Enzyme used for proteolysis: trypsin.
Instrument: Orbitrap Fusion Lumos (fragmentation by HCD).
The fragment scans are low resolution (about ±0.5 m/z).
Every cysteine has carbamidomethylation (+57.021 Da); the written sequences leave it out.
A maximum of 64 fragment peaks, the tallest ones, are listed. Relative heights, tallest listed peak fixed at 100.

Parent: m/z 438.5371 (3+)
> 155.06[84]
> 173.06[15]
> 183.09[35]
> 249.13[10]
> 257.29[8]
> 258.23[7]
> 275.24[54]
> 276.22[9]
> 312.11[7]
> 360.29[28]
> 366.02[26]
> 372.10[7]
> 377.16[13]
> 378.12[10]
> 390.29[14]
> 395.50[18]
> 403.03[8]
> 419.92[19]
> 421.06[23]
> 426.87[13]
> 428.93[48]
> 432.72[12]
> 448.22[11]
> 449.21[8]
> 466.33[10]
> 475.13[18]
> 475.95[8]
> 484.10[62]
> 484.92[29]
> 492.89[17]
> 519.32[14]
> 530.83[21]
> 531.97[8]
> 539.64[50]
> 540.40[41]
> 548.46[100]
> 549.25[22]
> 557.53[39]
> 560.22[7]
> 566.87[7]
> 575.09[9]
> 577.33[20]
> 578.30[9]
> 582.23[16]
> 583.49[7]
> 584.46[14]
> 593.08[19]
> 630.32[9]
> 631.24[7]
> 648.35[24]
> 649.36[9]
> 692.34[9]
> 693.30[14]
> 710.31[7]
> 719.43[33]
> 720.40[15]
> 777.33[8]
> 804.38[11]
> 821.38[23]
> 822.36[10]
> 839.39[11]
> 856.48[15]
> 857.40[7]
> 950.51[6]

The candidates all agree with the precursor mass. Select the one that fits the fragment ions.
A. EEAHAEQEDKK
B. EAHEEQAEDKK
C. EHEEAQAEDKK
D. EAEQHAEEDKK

Candidate D. How many b and y ions does each candidate match? 6 for A, 6 for B, 6 for C and 12 for D.

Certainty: 99%
Annotation: 548.46 (y9-18^2), 275.24 (y2), 428.93 (y7^2), 557.53 (y9^2), 183.09 (b2-18), 719.43 (y6), 360.29 (y6^2), 648.35 (y5), 593.08 (y10^2), 492.89 (y8^2), 856.48 (y7), 173.06 (a2), 720.40 (y6 M+1), 390.29 (y3), 519.32 (y4), 432.72 (precursor-18^3), 649.36 (y5 M+1), 257.29 (y2-18), 777.33 (b7-18), 857.40 (y7 M+1), 312.11 (b3-18)